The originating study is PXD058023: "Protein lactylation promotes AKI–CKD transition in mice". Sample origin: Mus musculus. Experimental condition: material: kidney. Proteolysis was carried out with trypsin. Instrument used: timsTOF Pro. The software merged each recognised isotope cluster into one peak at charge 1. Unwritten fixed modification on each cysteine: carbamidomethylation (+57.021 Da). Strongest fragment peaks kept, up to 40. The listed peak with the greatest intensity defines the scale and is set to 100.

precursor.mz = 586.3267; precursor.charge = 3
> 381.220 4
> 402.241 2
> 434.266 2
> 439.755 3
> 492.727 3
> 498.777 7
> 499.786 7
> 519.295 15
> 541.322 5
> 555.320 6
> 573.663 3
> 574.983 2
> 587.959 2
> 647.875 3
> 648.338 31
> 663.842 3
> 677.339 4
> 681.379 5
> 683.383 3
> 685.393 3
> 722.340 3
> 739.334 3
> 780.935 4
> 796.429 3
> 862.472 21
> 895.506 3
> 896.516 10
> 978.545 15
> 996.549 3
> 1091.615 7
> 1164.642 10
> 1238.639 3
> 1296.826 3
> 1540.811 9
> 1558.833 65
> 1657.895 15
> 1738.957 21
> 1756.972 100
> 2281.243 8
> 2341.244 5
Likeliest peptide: VVTHPFK[hydroxyisobutyryl]TIELQMK
Assignment confidence: 90%
Theoretical neutral mass: 1755.9593 Da
Error: -0.6 ppm
Backbone bonds with an ion: 7 of 13
From protein: NADPH oxidase 2 (Cybb, Q61093)
Protein positions: 300-313
Observed mass: 1755.958 Da
Fragment annotation: y(6)^2 (381.22) | b(8)^2 (498.78) | y(4) (519.30) | b(9)^2 (555.32) | y(5) (648.34) | b(6) (681.38) | y(7) (862.47) | b(7) (895.51) | b(8)-18 (978.55) | b(8) (996.55) | b(9)-18 (1091.62) | y(12)-18 (1540.81) | y(12) (1558.83) | y(13) (1657.90) | p (1756.97)